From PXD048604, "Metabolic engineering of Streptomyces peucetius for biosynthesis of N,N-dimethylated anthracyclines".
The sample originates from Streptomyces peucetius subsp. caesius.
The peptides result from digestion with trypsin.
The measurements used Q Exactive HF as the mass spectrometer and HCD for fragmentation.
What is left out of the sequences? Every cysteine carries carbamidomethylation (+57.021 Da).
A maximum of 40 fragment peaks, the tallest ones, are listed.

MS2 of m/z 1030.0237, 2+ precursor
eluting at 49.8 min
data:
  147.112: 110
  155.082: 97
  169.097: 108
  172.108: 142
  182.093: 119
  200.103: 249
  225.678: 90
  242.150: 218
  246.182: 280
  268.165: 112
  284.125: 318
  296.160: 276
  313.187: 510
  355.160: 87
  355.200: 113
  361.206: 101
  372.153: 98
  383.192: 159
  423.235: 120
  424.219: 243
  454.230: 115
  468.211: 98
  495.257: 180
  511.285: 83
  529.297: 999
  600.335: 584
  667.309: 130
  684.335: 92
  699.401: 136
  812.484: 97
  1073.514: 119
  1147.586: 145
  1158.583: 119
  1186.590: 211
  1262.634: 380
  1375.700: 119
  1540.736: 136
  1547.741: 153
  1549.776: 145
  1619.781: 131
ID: QALQAGDIDGYDLVAPADVK
Posterior probability: 0.99
Modifications: none | Calculated monoisotopic mass: 2058.0269 Da | Explained intensity: 82% | Cleavages seen: 13 of 19 | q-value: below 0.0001 | Source protein: ABC transporter substrate-binding protein (OGH68_25845, A0ABY6IC16) | Residues: 279-298 | Organism: Streptomyces peucetius | Residues whose order the peaks leave open: Q1-A2, Q4-A5, G6-D7, G10-D12, P16-A17
Fragment annotation:
147.112	y1
169.097	int. AP
172.108	a2
182.093	b2-H2O
200.103	b2
242.150	int. LQ
246.182	y2
268.165	int. VAP
284.125	int. PAD
296.160	b3-NH3
313.187	b3
355.160	int. APAD
361.206	y3
372.153	int. QAGD
383.192	int. PADV
423.235	b4-H2O
424.219	b4-NH3
495.257	b5-NH3
511.285	y5-H2O
529.297	y5
600.335	y6
667.309	b7-NH3
684.335	b7
699.401	y7
812.484	y8
1147.586	y11
1262.634	y12
1375.700	y13
1547.741	y15